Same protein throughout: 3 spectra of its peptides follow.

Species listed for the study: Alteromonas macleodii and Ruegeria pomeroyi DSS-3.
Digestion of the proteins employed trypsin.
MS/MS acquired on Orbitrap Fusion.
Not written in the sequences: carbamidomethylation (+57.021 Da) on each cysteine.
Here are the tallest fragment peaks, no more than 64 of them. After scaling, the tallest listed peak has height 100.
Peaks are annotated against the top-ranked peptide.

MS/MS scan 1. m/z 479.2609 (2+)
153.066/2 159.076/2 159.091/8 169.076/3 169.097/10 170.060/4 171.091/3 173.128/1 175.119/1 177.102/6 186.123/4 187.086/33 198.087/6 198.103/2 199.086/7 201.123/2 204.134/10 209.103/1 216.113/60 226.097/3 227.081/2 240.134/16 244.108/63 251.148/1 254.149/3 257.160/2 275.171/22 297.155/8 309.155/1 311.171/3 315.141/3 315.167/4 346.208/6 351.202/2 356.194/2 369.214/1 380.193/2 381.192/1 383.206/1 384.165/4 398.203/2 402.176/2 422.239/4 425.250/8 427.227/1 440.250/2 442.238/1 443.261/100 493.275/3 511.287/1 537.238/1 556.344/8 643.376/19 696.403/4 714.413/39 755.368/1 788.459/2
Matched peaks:
- y2 +GK, 204.134
- y3 +A, 275.171
- y4 +A, 346.208
- y5 +P, 443.261
- y6 +I, 556.344
- y7 +S, 643.376
- y8 +A, 714.413
- b2 +GW, 244.108
- b3 +A, 315.141
- b4 +S, 402.176
- y2-H2O, 186.123
- y3-H2O, 257.160
- y8-H2O, 696.403
- y9-NH3²⁺, 442.238
- b2-H2O, 226.097
- b4-H2O, 384.165
- a2, 216.113
- internal-AS, 159.076
- internal-PA, 169.097
- internal-SI-CO, 173.128
- internal-SI, 201.123
- internal-PAA, 240.134
- internal-PAAG, 297.155
- internal-ASIP, 369.214
- imm(W), 159.091
Top hit: GWASIPAAGK 99%

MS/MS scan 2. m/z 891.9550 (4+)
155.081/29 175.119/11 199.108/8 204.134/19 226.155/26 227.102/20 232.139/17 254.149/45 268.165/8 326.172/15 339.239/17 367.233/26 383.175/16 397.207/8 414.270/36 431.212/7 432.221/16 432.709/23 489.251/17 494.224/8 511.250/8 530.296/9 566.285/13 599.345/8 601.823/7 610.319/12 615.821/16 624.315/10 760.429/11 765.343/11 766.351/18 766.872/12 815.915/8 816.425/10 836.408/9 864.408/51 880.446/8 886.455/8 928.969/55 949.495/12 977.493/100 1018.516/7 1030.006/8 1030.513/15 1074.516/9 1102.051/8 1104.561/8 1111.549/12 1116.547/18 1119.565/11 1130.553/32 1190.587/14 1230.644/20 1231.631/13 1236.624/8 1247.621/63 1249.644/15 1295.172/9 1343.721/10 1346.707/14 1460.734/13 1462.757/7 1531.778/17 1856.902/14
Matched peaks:
- y1 +R, 175.119
- y2 +G, 232.139
- y4 +AE, 432.221
- y7 +SLK, 760.429
- y7³⁺, 254.149
- y9 +EE, 1018.516
- y10 +T, 1119.565
- y11 +A, 1190.587
- y12 +G, 1247.621
- y12²⁺, 624.315
- y14 +NV, 1460.734
- y15 +A, 1531.778
- y16²⁺ +V, 815.915
- y17²⁺ +E, 880.446
- y18²⁺ +P, 928.969
- y20²⁺ +TT, 1030.006
- y21²⁺ +Y, 1111.549
- b4, 431.212
- b7 +NYG, 765.343
- b7²⁺, 383.175
- b8 +V, 864.408
- b8²⁺, 432.709
- b9 +I, 977.493
- b9²⁺, 489.251
- b11²⁺ +PG, 566.285
- b12 +V, 1230.644
- b12²⁺, 615.821
- b13 +I, 1343.721
- a9, 949.495
- internal-PG, 155.081
- internal-TP, 199.108
- internal-PE, 227.102
- internal-IPG, 268.165
- internal-PEV, 326.172
- internal-GVIP, 367.233
- internal-PEVA, 397.207
- internal-PEVAN, 511.250
- internal-PGVIY, 530.296
- internal-PEVANV, 610.319
- y20²⁺ isotope, 1030.513
Top hit: HGHVNYGVIPGVIYTTPEVANVGATEESLKAEGR 99%

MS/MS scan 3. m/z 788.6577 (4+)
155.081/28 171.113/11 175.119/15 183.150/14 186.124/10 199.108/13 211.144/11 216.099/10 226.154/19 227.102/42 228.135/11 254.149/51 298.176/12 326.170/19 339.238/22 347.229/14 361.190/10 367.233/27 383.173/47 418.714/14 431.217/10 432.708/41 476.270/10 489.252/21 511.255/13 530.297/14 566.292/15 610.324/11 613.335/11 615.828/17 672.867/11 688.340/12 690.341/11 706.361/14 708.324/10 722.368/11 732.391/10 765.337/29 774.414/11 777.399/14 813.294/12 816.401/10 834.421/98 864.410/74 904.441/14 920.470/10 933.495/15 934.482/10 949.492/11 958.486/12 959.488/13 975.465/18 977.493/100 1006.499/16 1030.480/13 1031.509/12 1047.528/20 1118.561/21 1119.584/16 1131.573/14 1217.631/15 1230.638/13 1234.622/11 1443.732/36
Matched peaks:
- y3 +SLK, 347.229
- y4 +E, 476.270
- y6 +TE, 706.361
- y7 +A, 777.399
- y8 +G, 834.421
- y9 +V, 933.495
- y10 +N, 1047.528
- y11 +A, 1118.561
- y12 +V, 1217.631
- y14 +PE, 1443.732
- y14²⁺, 722.368
- b4, 431.217
- b6 +NY, 708.324
- b7 +G, 765.337
- b7²⁺, 383.173
- b8 +V, 864.410
- b8²⁺, 432.708
- b9 +I, 977.493
- b9²⁺, 489.252
- b11 +PG, 1131.573
- b11²⁺, 566.292
- b12 +V, 1230.638
- b12²⁺, 615.828
- y6-H2O, 688.340
- y8-H2O, 816.401
- b9-H2O, 959.488
- internal-PG, 155.081
- internal-VA, 171.113
- internal-IP-CO, 183.150
- internal-TP, 199.108
- internal-IP, 211.144
- internal-PE, 227.102
- internal-VGA, 228.135
- internal-PGV, 254.149
- internal-PEV, 326.170
- internal-GVIP, 367.233
- internal-PGVIY, 530.297
- internal-PEVANV, 610.324
Top hit: HGHVNYGVIPGVIYTTPEVANVGATEESLK 99%

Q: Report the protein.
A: Dihydrolipoyl dehydrogenase (lpdA, Q5LXD1, Ruegeria pomeroyi).

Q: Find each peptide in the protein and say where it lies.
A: GWASIPAAGK (113-122), HGHVNYGVIPGVIYTTPEVANVGATEESLK (335-364), HGHVNYGVIPGVIYTTPEVANVGATEESLKAEGR (335-368).

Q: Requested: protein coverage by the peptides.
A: 44 out of 462 residues (10%).